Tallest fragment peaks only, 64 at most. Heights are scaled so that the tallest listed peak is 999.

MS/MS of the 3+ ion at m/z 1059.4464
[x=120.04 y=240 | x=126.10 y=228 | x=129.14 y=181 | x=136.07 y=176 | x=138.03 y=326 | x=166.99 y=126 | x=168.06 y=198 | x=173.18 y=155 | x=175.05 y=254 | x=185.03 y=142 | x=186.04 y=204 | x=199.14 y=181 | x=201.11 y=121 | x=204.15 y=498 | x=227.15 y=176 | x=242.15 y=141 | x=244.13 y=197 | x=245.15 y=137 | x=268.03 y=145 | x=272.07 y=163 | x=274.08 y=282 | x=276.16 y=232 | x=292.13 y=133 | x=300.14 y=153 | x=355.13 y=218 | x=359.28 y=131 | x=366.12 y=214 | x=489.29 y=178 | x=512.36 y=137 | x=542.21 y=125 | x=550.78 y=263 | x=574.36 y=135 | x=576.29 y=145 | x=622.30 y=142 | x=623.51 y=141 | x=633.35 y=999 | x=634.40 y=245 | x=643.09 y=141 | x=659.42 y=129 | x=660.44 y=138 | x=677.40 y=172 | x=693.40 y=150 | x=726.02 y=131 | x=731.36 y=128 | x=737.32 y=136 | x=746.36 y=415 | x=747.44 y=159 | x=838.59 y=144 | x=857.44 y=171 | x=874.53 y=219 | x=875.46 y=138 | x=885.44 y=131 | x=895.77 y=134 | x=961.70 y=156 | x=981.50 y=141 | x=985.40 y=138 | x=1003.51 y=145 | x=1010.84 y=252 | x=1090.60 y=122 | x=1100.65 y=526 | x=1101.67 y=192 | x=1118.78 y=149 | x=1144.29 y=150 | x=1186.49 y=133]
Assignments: nothing assigned
Peptide: no peptide assigned

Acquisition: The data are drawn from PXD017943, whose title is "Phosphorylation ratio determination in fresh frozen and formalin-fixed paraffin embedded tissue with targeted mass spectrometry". The sample under study is from Homo sapiens. Sample details: material: fresh frozen brain tissue; clinical group: normal brain. Spectra from Orbitrap Fusion Lumos. Expect fragment mass errors of up to 0.5 m/z.